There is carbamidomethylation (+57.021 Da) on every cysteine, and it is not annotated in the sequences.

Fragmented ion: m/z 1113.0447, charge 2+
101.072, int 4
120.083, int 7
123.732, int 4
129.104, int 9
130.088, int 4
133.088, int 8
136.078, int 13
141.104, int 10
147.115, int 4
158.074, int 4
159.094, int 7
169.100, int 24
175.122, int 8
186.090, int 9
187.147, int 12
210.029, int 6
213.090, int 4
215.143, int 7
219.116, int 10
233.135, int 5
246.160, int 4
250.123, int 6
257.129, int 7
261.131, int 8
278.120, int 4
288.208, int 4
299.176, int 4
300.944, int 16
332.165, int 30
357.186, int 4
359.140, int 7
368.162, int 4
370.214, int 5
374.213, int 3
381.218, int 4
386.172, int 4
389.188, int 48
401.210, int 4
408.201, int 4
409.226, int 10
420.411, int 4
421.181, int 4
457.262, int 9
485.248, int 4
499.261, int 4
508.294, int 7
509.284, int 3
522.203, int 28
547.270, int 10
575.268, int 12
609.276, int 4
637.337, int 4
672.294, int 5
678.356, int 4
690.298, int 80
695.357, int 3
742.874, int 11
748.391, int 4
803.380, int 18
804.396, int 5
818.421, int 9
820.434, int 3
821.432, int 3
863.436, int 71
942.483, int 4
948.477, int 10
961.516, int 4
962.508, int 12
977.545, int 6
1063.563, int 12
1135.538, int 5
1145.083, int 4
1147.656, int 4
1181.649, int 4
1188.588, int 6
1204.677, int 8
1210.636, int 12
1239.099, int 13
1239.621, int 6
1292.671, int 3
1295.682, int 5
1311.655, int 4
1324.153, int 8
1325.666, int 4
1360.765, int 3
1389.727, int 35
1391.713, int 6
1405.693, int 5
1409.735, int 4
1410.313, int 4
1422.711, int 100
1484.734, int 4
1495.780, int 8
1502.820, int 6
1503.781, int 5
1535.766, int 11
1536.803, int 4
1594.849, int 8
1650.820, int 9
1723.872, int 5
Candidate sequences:
#1 [+26.0157]-AAYGWDLPDFTVPEEVYAR 0.90
Modified residues: an acetaldehyde adduct on the N-terminus | Precursor error: +12.2 ppm | Matched intensity: 55% | Bonds covered: 16 of 18 | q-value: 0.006 | Taxon: Brochothrix thermosphacta | Order taken from the database: A1-A2, P13-E14
Fragment annotation: 120.083 = imm(F) | 136.078 = imm(Y) | 141.104 = a2 | 159.094 = imm(W) | 169.100 = b2 | 175.122 = y1 | 213.090 = PD internal | 246.160 = y2 | 332.165 = b3 | 359.140 = GWD internal | 389.188 = b4 | 409.226 = y3 | 508.294 = y4 | 522.203 = YGWD internal | 575.268 = b5 | 637.337 = y5 | 672.294 = b6-H2O | 690.298 = b6 | 803.380 = b7 | 863.436 = y7 | 962.508 = y8 | 1063.563 = y9 | 1210.636 = y10 | 1325.666 = y11 | 1405.693 = y12-NH3 | 1422.711 = y12 | 1650.820 = y14

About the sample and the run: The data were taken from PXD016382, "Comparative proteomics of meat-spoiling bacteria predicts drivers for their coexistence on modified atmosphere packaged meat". Recorded for this sample: material: bacterial cells; medium: meat simulation medium; time: exponential growth phase. The protease here was trypsin. Which instrument and fragmentation? Q Exactive HF-X and HCD.